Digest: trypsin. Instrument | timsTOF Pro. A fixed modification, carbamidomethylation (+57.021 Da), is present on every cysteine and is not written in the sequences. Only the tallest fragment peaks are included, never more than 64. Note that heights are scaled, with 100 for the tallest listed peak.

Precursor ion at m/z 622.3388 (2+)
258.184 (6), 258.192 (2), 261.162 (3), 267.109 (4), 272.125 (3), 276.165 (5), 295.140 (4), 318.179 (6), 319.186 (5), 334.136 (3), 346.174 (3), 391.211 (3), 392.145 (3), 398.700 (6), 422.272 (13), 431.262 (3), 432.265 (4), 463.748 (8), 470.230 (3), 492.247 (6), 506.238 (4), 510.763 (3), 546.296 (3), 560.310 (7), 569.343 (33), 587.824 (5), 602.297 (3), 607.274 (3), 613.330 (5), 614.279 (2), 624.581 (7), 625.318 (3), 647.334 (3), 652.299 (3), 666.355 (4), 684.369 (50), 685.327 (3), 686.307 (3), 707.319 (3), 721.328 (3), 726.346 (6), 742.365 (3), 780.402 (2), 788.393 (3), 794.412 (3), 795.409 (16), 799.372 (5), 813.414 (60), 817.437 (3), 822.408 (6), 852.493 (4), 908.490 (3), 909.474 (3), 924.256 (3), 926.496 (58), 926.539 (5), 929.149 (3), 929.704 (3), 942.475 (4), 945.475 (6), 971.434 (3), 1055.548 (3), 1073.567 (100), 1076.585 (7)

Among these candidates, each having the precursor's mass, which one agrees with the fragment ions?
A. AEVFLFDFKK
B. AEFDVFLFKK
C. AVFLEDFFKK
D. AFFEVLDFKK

C
Matches among the b and y ions: 4 for A, 2 for B, 11 for C and 2 for D.

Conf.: 99%
Peaks accounted for:
258.18  y(2)-NH3
318.18  b(3)
392.15  internal EDF
398.70  y(6)-NH3^2+
422.27  y(3)
431.26  b(4)
463.75  y(7)^2+
560.31  b(5)
569.34  y(4)
613.33  precursor-H2O^2+
666.36  y(5)-H2O
684.37  y(5)
795.41  y(6)-H2O
813.41  y(6)
822.41  b(7)
908.49  y(7)-H2O
909.47  y(7)-NH3
926.50  y(7)
1055.55  y(8)-H2O
1073.57  y(8)